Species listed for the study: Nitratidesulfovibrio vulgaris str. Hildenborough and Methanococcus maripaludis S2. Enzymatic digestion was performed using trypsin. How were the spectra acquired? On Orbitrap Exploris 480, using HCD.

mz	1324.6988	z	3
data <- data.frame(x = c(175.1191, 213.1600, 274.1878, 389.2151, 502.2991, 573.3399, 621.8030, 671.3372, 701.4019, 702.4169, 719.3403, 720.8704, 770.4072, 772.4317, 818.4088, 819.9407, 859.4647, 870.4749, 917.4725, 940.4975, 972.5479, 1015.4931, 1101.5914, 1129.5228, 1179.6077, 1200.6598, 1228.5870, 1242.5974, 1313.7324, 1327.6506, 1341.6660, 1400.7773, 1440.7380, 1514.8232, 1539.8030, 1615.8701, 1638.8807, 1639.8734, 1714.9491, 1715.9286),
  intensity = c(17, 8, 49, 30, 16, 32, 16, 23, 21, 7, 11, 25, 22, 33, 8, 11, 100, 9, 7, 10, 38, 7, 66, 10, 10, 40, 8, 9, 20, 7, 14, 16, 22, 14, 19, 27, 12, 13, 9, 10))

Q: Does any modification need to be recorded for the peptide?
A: The answer is no.

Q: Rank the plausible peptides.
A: IVVNKTNEDNDVVVVTSAMTQVTNSLVEISAQALDVR (99%)

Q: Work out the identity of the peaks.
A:
y1: 175.1191
b2: 213.1600
y2: 274.1878
y3: 389.2151
y4: 502.2991
y5: 573.3399
b11^2+: 621.8030
b12^2+: 671.3372
y6: 701.4019
b13^2+: 720.8704
b14^2+: 770.4072
y7: 772.4317
b15^2+: 819.9407
y8: 859.4647
b18-H2O^2+: 940.4975
y9: 972.5479
y10: 1101.5914
y11: 1200.6598
b11: 1242.5974
b12: 1341.6660
y13: 1400.7773
b13: 1440.7380
y14: 1514.8232
b14: 1539.8030
y15: 1615.8701
b15: 1638.8807
b15 isotope: 1639.8734
y16: 1714.9491

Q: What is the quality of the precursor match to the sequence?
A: Calc. m/z 1324.6913, error +5.6 ppm.

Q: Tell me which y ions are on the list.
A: y1, y2, y3, y4, y5, y6, y7, y8, y9, y10, y11, y13, y14, y15 and y16.